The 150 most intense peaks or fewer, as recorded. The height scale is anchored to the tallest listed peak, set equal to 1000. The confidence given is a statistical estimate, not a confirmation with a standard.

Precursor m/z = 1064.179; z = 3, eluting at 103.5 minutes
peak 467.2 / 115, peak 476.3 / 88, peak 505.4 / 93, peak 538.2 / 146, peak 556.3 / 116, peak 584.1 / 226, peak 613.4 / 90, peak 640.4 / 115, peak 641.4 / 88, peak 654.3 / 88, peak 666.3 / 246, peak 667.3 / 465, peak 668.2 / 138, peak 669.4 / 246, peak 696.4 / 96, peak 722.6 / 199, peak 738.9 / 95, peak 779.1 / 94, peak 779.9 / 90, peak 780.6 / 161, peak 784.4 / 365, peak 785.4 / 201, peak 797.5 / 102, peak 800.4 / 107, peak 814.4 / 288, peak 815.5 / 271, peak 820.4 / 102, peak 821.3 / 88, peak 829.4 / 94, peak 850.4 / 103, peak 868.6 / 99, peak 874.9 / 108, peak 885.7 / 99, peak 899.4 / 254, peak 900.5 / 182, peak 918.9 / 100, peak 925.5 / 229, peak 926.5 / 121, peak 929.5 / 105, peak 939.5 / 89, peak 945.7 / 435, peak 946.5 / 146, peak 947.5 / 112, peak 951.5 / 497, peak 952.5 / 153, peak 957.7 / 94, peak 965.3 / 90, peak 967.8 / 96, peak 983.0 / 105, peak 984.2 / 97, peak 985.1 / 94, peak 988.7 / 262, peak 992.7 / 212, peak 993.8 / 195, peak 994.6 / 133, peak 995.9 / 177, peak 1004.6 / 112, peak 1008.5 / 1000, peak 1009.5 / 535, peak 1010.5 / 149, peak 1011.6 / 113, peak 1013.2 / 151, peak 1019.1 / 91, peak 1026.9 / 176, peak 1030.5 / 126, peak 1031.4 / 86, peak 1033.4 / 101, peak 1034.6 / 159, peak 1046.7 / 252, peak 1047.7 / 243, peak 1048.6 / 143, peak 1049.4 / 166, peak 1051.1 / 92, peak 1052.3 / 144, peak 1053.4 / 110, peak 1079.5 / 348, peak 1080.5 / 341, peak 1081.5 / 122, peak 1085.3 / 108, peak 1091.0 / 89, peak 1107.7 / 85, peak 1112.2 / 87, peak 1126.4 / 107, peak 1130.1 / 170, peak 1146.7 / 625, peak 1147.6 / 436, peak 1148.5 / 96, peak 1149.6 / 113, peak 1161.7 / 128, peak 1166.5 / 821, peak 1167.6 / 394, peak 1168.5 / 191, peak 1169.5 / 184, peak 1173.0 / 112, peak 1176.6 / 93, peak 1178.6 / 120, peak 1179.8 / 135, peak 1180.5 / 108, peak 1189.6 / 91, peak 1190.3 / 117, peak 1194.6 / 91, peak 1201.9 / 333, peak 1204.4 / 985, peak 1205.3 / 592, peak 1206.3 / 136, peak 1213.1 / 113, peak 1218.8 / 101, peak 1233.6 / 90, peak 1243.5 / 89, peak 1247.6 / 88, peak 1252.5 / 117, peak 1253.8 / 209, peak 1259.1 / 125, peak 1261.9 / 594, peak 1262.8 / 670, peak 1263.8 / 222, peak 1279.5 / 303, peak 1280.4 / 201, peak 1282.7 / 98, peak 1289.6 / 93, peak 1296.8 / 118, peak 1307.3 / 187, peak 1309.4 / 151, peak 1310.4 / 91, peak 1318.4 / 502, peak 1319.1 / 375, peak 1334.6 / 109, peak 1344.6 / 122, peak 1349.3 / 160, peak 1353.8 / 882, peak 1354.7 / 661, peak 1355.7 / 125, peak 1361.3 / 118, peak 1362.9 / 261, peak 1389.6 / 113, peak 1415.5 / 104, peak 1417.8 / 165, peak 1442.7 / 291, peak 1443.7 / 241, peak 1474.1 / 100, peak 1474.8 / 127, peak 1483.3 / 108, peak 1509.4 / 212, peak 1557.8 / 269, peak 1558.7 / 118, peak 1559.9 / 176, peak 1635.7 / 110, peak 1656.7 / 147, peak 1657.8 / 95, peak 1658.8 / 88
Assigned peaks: 467.2 y3, 556.3 b5, 667.3 y5, 668.2 y5 iso1, 669.4 b6, 784.4 b7, 785.4 b7 iso1, 814.4 y6, 874.9 b15^2, 885.7 y15^2, 899.4 b8, 900.5 b8 iso1, 945.7 y24^3, 951.5 y7, 952.5 y7 iso1, 1008.5 y8, 1009.5 y8 iso1, 1013.2 b17^2, 1079.5 y9, 1146.7 y19^2, 1166.5 y10, 1167.6 y10 iso1, 1204.4 y20^2, 1261.9 y21^2, 1262.8 b22^2, 1279.5 y11, 1280.4 y11 iso1, 1318.4 y22^2, 1334.6 b11, 1353.8 y23^2, 1362.9 b24^2, 1417.8 y24^2, 1442.7 y12, 1443.7 y12 iso1, 1557.8 y13, 1558.7 y13 iso1
ID: LNEKALDDFC(cam)QSLVDYLSAGHFSIYER
Est. probability: 0.99
Modifications: carbamidomethylation on C10
Share of listed intensity explained: 44%
Measured neutral mass: 3189.515 Da
Residues the ladder does not order: L1-E3, F9-Q11, L13-V14, S23-I24, Y25-R27

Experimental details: For digestion, trypsin was used. Instrument: LTQ Orbitrap Elite; fragmentation: CID. Fragment tolerance: 0.5 m/z.